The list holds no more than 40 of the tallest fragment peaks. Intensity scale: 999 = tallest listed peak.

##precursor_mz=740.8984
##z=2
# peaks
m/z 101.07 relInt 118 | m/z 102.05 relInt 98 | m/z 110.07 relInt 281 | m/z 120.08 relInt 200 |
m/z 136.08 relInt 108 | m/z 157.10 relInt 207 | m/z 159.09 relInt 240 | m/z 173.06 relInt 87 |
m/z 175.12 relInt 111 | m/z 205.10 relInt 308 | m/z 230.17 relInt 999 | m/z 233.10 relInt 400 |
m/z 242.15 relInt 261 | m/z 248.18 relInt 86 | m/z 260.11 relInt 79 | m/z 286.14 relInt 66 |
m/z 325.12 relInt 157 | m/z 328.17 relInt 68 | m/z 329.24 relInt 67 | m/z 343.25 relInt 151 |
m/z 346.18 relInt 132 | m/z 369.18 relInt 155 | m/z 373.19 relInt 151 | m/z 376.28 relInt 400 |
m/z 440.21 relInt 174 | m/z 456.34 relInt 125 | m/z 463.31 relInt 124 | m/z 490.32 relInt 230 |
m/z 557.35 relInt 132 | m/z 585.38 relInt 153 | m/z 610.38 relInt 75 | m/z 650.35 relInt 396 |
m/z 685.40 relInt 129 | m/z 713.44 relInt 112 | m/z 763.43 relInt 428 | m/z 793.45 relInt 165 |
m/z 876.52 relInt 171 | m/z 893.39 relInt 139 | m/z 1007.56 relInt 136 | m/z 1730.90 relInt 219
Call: TMLQMILC(+57.02)NK(+229.16) [firm]
Molecular formula: C60[13C]4H114N15[15N]O17S3 | Error: +0.5 ppm | Cleavages seen: 8 of 9 | From protein: Annexin A10 (ANXA10, Q9UJ72) | Location: 193-202 | Taxon: Homo sapiens | Residues the ladder does not order: T1-M2
Labelled peaks:
101.07	Imm-Q
205.10	a2
230.17	intact tag
233.10	b2
328.17	b3-H2O
346.18	b3
373.19	int MLQ
376.28	y1
490.32	y2
650.35	y3
763.43	y4
876.52	y5
1007.56	y6

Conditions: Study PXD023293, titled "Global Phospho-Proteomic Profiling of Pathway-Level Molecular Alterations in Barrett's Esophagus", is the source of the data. The sample was taken from Homo sapiens. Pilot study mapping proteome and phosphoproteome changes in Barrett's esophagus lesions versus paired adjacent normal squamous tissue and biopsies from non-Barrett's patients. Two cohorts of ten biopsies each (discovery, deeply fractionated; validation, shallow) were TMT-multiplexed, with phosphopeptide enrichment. Conditions of this sample: material: esophageal biopsy; multiplexed: Barrett's esophagus, paired adjacent normal and non-Barrett's control biopsies. The protein sample was treated with trypsin for digestion. The instrument in this experiment was Q Exactive HF-X. Fragments with a clear isotope pattern were recalculated as singly charged ions.